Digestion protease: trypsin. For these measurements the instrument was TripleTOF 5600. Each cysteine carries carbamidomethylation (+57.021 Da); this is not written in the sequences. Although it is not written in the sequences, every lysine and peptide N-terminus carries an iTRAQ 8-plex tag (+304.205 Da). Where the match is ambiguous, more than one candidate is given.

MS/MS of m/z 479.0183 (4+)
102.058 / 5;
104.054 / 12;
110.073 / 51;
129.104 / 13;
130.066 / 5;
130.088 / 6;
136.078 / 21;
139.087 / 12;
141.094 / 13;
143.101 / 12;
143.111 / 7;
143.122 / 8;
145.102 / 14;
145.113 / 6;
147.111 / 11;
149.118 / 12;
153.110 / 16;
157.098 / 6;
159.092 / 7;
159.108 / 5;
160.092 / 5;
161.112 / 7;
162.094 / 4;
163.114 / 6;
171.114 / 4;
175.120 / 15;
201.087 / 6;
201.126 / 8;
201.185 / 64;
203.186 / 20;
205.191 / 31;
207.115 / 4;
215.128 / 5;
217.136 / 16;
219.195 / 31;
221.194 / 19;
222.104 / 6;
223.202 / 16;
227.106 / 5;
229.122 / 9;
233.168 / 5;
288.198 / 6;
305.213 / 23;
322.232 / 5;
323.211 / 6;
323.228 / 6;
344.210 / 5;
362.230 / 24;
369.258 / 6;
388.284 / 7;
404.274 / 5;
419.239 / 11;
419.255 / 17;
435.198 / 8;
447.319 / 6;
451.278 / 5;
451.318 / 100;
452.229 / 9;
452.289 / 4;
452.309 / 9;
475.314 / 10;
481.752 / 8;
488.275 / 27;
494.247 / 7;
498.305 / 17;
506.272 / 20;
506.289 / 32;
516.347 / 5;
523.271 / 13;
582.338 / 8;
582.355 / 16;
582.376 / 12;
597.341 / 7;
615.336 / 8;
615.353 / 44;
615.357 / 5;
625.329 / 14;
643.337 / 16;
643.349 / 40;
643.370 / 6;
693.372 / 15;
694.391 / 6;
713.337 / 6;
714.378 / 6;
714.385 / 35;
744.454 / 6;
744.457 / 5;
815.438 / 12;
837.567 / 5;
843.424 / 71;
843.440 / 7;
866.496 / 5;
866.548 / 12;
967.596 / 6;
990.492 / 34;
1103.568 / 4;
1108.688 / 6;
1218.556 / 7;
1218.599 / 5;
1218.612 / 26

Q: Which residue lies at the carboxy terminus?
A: K, lysine.

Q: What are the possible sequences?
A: NSHAEFLDIMK - 90%

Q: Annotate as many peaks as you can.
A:
| m/z | ion |
|---|---|
| 104.05 | imm. M |
| 110.07 | imm. H |
| 305.21 | cleaved tag |
| 419.26 | b1 |
| 451.32 | y1 |
| 488.28 | b2-H2O |
| 506.29 | b2 |
| 582.36 | y2 |
| 615.35 | a3 |
| 625.33 | b3-H2O |
| 643.35 | b3 |
| 714.39 | b4 |
| 843.42 | b5 |
| 990.49 | b6 |
| 1103.57 | b7 |
| 1218.61 | b8 |

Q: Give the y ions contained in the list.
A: y1 and y2.

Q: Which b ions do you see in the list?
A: b1, b2, b3, b4, b5, b6, b7 and b8.

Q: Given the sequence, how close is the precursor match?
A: That is an error of +5.4 ppm, since the calculated m/z is 479.0157.